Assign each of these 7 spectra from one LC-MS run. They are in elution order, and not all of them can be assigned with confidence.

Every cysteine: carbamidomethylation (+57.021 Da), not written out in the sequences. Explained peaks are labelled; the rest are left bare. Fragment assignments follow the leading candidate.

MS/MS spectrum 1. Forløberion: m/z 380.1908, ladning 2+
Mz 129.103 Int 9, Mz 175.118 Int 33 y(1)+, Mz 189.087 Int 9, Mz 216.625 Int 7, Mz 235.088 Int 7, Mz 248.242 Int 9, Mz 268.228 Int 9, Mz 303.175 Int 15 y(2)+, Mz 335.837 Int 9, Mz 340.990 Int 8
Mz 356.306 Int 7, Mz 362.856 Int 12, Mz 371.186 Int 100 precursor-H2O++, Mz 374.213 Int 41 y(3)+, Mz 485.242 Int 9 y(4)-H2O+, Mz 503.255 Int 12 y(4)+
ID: QGAEAQR, 98%
Mass error: -0.1 ppm

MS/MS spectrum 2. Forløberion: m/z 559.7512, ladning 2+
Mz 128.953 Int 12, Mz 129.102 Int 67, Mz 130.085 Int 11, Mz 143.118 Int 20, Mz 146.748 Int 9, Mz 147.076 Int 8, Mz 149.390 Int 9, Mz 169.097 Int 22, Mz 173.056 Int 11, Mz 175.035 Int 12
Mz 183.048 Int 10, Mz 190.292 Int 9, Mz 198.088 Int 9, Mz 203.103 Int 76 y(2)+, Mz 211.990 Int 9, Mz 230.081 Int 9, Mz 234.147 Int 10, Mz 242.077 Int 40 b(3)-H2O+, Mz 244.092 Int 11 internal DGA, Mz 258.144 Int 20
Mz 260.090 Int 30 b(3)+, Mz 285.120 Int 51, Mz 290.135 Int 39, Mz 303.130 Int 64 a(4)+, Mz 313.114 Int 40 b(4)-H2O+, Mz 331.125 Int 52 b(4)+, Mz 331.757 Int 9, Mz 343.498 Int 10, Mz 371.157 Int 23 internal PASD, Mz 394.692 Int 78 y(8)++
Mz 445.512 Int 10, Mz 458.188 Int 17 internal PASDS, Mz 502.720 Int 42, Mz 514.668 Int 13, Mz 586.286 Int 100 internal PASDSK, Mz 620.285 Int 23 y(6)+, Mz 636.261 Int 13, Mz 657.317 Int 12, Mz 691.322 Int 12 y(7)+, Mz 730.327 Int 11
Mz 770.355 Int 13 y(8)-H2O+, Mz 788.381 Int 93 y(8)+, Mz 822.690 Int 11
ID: SDGAPASDSKPS, 85%; else none of these, 15%
Mass error: -0.8 ppm

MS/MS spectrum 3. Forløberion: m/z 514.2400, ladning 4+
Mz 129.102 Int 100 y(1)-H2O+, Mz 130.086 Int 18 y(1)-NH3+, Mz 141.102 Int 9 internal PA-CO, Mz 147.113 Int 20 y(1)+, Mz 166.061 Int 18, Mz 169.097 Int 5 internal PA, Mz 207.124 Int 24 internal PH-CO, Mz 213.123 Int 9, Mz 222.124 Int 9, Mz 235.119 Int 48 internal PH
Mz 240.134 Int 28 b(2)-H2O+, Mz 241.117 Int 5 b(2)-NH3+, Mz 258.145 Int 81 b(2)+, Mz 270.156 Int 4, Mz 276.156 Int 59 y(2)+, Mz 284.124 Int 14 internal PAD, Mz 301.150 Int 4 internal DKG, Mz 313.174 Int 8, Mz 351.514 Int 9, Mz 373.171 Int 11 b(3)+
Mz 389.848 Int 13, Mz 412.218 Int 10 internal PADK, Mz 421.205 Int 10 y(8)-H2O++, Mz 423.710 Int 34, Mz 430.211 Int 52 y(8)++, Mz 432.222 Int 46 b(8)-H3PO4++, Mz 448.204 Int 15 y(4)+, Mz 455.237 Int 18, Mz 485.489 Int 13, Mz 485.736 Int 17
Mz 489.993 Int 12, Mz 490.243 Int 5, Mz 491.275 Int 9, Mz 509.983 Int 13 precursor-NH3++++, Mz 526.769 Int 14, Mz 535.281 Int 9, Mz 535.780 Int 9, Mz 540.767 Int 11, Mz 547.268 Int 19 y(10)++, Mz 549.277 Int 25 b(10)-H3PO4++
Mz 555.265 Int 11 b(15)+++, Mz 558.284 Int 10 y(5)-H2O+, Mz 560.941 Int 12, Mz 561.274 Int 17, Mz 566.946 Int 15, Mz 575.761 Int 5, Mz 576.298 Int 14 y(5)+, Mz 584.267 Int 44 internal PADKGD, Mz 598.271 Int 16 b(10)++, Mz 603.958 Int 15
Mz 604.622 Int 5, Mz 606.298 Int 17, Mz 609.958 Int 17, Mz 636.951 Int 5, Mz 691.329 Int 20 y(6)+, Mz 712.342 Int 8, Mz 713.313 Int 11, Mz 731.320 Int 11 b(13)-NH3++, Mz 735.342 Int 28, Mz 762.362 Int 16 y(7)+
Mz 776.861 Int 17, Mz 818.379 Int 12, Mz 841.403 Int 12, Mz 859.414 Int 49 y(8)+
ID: KEDGRPPT[Phospho]PHPADKGDEK, 80%; else none of these, 20%

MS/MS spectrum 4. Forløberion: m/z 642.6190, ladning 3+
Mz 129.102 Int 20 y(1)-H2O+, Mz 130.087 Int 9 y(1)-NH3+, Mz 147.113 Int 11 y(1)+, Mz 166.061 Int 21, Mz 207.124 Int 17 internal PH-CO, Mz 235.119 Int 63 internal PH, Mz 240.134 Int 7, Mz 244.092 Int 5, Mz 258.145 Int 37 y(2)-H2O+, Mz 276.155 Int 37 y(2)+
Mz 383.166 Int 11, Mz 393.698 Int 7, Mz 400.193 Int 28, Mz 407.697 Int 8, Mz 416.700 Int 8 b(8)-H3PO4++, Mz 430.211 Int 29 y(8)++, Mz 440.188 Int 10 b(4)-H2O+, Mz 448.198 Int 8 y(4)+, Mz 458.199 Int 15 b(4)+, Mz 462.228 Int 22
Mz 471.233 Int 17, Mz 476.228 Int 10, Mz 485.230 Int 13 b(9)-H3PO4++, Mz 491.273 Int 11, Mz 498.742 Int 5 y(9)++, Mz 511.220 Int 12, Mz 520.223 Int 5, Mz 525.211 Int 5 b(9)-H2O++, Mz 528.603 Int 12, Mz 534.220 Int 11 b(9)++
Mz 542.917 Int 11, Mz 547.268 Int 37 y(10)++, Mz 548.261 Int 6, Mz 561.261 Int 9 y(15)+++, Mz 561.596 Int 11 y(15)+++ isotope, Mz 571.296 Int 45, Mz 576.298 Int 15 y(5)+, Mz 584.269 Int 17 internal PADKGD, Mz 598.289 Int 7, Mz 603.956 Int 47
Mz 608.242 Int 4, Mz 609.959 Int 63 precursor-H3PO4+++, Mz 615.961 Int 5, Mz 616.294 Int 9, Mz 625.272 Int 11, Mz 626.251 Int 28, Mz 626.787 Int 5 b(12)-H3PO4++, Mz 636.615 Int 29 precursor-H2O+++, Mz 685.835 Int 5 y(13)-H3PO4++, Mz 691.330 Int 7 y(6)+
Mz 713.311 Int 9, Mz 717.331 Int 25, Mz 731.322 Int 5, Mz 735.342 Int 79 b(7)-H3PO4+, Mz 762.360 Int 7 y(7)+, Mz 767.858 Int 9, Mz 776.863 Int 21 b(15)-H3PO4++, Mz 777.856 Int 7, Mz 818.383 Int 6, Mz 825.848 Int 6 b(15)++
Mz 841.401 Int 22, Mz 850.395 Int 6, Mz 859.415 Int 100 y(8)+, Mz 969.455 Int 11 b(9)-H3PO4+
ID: EDGRPPT[Phospho]PHPADKGDEK, 95%
Mass error: +1.8 ppm

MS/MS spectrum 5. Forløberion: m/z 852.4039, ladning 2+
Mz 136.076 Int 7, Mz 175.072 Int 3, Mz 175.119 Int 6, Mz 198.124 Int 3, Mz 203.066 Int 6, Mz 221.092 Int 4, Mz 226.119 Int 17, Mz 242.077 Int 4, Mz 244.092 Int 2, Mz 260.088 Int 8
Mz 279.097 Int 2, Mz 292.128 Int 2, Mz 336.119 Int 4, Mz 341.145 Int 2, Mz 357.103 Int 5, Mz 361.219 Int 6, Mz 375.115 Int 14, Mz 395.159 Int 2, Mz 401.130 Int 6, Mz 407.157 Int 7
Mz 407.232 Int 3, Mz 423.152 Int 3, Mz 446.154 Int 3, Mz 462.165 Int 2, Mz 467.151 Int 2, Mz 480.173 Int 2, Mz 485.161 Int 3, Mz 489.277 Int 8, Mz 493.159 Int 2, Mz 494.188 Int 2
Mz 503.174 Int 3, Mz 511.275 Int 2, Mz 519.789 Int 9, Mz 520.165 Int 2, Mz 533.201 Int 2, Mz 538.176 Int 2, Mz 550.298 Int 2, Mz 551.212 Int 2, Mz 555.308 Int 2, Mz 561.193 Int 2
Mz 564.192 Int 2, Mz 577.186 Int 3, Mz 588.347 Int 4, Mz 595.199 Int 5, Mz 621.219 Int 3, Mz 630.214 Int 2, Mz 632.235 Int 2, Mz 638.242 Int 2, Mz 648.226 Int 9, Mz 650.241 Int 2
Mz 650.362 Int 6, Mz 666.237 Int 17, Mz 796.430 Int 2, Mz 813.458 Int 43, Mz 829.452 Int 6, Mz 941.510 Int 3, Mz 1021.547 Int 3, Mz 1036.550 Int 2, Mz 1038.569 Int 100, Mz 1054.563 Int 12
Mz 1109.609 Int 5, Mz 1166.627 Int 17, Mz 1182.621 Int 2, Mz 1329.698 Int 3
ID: unidentified

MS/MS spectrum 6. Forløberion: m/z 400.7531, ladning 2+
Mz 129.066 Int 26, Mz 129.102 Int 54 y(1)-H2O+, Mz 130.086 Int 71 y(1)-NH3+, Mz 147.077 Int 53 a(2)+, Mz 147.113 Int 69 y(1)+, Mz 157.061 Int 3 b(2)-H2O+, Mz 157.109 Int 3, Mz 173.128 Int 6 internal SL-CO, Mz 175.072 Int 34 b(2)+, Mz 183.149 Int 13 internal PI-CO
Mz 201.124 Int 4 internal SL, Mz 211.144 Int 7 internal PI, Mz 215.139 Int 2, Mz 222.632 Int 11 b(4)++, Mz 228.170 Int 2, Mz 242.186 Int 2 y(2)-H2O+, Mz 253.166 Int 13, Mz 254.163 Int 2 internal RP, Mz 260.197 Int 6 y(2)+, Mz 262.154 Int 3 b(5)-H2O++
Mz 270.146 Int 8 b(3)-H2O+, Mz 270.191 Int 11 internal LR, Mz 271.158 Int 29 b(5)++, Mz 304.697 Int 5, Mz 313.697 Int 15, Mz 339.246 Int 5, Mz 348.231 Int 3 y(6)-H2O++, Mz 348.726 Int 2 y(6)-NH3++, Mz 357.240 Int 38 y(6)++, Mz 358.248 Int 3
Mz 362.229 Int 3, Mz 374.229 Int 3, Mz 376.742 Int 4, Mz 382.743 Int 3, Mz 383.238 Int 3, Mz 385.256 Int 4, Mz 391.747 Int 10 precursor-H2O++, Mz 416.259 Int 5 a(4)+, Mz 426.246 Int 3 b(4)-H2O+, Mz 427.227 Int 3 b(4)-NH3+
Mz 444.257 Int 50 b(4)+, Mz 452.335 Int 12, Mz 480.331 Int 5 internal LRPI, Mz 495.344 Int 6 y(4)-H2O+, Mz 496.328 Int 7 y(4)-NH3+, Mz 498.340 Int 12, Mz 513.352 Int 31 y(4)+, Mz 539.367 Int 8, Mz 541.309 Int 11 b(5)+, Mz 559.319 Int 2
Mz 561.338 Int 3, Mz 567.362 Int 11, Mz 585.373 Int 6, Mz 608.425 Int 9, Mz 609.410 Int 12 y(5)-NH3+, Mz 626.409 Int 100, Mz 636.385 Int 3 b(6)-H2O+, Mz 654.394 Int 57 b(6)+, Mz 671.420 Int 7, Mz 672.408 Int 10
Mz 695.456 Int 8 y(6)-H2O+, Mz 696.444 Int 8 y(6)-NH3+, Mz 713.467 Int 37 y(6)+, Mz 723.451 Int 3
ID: SSLRPIK, 99%
Mass error: +0.1 ppm

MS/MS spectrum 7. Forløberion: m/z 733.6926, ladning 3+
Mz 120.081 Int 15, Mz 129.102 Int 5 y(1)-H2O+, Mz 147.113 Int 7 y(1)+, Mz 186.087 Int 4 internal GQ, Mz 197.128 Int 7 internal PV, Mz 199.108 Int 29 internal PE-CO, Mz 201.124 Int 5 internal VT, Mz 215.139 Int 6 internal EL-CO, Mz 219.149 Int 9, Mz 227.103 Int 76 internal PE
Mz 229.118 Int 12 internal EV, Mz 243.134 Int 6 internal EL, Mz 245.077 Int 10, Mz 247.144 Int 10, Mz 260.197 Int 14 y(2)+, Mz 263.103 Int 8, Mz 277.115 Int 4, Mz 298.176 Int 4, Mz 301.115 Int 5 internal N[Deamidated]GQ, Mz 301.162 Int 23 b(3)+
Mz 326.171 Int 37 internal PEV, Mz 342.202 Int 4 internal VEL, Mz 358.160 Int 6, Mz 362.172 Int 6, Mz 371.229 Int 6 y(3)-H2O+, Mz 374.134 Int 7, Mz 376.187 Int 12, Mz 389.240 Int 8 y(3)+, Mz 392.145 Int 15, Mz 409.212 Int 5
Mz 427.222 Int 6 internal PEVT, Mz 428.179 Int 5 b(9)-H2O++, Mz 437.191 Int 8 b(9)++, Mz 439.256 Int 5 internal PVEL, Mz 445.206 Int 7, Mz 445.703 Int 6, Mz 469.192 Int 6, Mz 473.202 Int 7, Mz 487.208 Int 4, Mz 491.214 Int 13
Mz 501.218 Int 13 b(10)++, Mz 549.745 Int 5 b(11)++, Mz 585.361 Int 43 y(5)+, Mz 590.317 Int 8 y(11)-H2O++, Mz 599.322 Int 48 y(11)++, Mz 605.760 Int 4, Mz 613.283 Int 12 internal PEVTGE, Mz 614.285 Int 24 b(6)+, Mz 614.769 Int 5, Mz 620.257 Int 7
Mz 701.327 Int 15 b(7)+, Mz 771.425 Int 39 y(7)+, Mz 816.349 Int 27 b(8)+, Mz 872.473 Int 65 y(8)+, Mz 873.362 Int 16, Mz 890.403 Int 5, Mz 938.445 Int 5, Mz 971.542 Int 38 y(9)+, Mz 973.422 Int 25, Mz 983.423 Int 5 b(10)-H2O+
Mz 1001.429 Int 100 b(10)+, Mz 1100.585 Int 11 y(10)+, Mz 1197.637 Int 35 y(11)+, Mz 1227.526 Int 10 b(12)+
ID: GSRPSESN[Deamidated]GQPEVTGEPVELK selected as M+1, 90%

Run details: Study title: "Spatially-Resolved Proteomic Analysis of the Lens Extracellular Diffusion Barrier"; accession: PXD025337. Origin (species): Bos taurus. Conditions of this sample: material: lens cortex (laser capture microdissected). Proteolysis was carried out with trypsin. Recorded with HCD fragmentation (instrument: Q Exactive Plus).